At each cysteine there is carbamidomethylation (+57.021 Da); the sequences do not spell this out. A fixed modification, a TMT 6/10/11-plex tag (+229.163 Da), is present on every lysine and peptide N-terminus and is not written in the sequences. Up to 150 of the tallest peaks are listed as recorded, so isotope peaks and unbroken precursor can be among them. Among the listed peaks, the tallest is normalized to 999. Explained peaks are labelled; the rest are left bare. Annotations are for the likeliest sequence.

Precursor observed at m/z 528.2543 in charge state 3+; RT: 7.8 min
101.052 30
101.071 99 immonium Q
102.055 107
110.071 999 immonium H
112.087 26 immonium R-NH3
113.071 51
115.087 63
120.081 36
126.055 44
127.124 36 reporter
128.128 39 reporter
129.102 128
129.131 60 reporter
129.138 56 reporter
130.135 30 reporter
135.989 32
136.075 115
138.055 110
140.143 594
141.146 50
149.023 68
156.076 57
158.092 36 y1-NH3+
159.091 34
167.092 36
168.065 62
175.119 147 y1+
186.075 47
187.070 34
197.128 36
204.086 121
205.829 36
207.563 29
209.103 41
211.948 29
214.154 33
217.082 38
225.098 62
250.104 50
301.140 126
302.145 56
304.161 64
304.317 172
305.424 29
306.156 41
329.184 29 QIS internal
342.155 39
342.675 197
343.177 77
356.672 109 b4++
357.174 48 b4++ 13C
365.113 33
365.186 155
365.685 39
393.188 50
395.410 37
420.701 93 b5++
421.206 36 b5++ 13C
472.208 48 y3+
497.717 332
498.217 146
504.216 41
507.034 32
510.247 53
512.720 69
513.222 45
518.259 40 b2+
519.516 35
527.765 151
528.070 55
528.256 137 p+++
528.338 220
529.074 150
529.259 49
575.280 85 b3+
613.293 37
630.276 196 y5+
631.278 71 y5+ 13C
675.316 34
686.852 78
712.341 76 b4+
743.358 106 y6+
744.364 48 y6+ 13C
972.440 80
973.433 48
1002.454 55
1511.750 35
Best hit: QCGHQISACHR - 99%
PTMs: only the fixed ones
Chemical formula: C60[13C]4H104N23[15N]O19S2
Error: -2.8 ppm
Matched intensity: 35%
Bond coverage: 7 of 10
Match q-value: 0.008
Protein: Plasma kallikrein (KLKB1, P03952)
Protein positions: 103-113
Taxon: Homo sapiens
Precursor neutral mass: 1581.741 Da
Stretches of unproven order: Q1-C2, S7-A8, C9-H10

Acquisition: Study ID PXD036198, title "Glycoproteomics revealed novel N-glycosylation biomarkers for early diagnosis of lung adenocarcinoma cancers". The sample under study is from Homo sapiens. Plasma digested with trypsin, TMT 10plex labelled, high-pH fractionated, HILIC N-glycopeptide enrichment, PNGase F deglycosylation, C18 desalting; nanoLC-MS/MS on Q Exactive HF-X, data-dependent HCD top 20. Digestion was done with trypsin. Fragmentation used: HCD.